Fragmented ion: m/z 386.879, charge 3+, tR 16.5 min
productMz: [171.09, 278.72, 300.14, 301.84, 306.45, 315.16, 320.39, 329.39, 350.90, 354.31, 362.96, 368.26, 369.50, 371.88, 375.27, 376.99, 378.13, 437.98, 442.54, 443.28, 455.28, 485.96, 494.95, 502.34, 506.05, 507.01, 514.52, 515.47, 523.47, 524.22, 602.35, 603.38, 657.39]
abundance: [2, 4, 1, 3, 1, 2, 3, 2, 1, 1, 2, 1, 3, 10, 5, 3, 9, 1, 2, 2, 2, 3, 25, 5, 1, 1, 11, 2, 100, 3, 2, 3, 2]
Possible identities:
#1 LGNRDTLNQK (99%)
Modifications: none
Elemental formula: C47H83N17O17
Theoretical neutral mass: 1157.6153 Da
Backbone bonds with an ion: 4 of 9
Observed mass: 1157.615 Da
Matched peaks:
502.34	y4
603.38	y5
494.95	y8^2
523.47	y9^2
278.72	b5^2
657.39	b6
485.96	y8-H2O^2
514.52	y9-H2O^2
320.39	b6-H2O^2

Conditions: Protease used: trypsin. Tandem mass spectra were obtained on LTQ Orbitrap Velos by means of CID fragmentation. The fragment scans are low resolution (about ±0.5 m/z).